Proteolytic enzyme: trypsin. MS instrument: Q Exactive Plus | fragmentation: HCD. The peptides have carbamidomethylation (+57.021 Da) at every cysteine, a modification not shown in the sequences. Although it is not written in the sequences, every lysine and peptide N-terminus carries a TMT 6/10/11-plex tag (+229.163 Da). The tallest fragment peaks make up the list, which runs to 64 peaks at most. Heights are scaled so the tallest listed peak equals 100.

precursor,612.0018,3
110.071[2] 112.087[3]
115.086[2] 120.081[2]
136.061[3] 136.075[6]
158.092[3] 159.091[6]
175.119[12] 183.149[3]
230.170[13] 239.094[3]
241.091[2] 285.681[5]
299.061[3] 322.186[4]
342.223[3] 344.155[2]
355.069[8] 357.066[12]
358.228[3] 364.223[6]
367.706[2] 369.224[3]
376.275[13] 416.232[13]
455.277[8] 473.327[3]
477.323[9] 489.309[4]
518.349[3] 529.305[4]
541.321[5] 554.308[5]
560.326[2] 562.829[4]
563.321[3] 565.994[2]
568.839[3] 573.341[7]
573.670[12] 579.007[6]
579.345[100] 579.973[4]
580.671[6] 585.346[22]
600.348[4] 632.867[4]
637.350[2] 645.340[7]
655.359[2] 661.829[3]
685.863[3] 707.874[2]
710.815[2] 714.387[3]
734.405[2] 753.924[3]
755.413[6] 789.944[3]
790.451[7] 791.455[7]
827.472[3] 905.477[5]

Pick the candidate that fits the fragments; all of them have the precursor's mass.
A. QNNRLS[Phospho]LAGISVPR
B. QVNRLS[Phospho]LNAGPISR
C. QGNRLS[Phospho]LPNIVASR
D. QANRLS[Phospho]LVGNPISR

Pick B, QVNRLS[Phospho]LNAGPISR.

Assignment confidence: 99%
Marked peaks:
579.35: precursor-98^3+
230.17: cleaved tag
175.12: y1
455.28: b6-98^2+
364.22: b4^2+
554.31: b3-17
632.87: b10-98^2+
529.31: y5
600.35: y6
714.39: y7
568.84: b8-98^2+
827.47: y8
112.09: R-17 immonium
358.23: b1
158.09: y1-17